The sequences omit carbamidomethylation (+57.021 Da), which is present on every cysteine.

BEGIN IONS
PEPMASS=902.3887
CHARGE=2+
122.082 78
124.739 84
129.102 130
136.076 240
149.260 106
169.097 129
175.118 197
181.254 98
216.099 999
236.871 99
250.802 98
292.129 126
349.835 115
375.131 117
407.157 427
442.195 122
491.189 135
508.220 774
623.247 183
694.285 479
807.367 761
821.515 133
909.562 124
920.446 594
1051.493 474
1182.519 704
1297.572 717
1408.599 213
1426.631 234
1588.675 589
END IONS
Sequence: SQYQDMMLLADSMDR
Confidence in the match: 0.99
Formula: C73H118N20O27S3; Calculated mass: 1802.7637 Da; Precursor error: -0.5 ppm; Share of listed intensity explained: 83%; Bonds covered: 10 of 14; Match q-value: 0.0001; Species: Trichoplusia ni; Precursor neutral mass: 1802.763 Da
Ion assignments: 175.12 is y1 +R, 508.22 is y4 +SMD, 623.25 is y5 +D, 694.29 is y6 +A, 807.37 is y7 +L, 920.45 is y8 +L, 1051.49 is y9 +M, 1182.52 is y10 +M, 1297.57 is y11 +D, 1588.68 is y13 +YQ, 216.10 is b2 +SQ, 491.19 is y4-NH3, 1408.60 is y12-NH3, 292.13 is internal QY, 375.13 is internal QDM, 407.16 is internal YQD, 136.08 is immonium Y

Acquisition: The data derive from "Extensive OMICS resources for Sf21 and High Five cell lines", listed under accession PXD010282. Species in the dataset: Spodoptera frugiperda and Trichoplusia ni. Experimental condition: strain: High Five; material: cells; extract: tryptic peptides, high pH reversed-phase prefractionated; method: MaxQuant Andromeda peak list, HCD FTMS. enzyme=trypsin. Processing: isotope clusters collapsed and converted to charge 1; other peaks left as measured.